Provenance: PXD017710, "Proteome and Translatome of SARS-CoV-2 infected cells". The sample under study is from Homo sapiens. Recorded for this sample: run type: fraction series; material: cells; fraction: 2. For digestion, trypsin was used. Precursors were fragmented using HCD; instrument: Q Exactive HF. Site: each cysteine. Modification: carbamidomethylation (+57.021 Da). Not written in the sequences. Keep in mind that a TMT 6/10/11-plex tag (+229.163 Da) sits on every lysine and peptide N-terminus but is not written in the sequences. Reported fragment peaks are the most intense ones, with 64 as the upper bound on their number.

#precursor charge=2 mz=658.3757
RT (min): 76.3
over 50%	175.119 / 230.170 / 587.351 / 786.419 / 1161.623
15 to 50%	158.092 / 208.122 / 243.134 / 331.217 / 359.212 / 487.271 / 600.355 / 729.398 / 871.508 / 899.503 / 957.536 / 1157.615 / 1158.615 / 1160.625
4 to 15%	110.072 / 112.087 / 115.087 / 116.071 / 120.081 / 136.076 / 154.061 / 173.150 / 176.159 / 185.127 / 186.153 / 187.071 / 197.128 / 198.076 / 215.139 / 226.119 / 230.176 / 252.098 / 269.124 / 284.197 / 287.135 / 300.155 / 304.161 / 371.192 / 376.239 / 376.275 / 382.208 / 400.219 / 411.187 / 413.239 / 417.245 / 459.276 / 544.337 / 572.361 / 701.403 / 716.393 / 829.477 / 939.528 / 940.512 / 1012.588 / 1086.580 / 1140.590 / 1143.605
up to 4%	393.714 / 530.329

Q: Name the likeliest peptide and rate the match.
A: EQLEGLLER, firm, 99%

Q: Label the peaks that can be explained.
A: 175.12 y1 | 786.42 b5 | 230.17 whole tag | 587.35 y5 | 487.27 b2 | 899.50 b6 | 359.21 b1 | 729.40 b4 | 871.51 a6 | 600.36 b3 | 331.22 a1 | 957.54 y8 | 243.13 internal LE | 158.09 y1-NH3 | 572.36 a3 | 300.16 internal LEG | 829.48 y7 | 400.22 y3-NH3 | 1012.59 b7 | 459.28 a2 | 215.14 internal LE-CO | 112.09 immonium R-NH3 | 287.14 y2-NH3 | 940.51 y8-NH3 | 939.53 y8-H2O | 187.07 internal EG | 716.39 y6 | 304.16 y2 | 701.40 a4 | 417.25 y3 | 371.19 internal QLE | 284.20 internal GLL | 413.24 internal LEGL | 530.33 y4